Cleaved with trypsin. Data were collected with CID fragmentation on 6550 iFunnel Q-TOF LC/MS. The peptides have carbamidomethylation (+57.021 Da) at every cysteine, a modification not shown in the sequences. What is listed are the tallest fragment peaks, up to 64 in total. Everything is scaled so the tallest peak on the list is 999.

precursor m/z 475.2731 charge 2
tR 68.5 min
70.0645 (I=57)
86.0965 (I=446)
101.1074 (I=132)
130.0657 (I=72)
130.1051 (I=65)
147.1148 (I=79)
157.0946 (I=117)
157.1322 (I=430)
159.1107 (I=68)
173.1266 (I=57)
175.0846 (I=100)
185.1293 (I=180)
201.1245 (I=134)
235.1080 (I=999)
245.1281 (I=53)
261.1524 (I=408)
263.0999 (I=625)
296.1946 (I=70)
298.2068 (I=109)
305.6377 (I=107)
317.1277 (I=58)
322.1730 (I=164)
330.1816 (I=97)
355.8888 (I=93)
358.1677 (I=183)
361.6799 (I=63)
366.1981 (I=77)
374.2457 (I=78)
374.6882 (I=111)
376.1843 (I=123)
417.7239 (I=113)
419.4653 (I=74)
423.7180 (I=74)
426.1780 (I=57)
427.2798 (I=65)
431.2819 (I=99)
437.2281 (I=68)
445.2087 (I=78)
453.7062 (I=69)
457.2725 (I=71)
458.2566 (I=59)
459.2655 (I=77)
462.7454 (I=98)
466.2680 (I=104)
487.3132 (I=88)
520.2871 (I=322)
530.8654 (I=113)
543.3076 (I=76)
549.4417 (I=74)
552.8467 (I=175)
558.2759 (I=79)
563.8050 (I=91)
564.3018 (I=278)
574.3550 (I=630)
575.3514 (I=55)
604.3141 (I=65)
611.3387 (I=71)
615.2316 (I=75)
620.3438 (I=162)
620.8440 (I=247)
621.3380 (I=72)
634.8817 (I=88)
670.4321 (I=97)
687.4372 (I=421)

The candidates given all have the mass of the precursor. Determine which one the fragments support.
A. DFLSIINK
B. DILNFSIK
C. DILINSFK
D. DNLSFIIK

The peptide is DFLSIINK (A).

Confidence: 0.95
Peak identities: 86.0965 immonium L/I, 101.1074 immonium K, 147.1148 y1, 173.1266 int. LS-CO, 201.1245 int. LS, 235.1080 a2, 261.1524 y2, 263.0999 b2, 374.2457 y3, 376.1843 b3, 445.2087 b4-H2O, 466.2680 parent-H2O^2+, 574.3550 y5, 687.4372 y6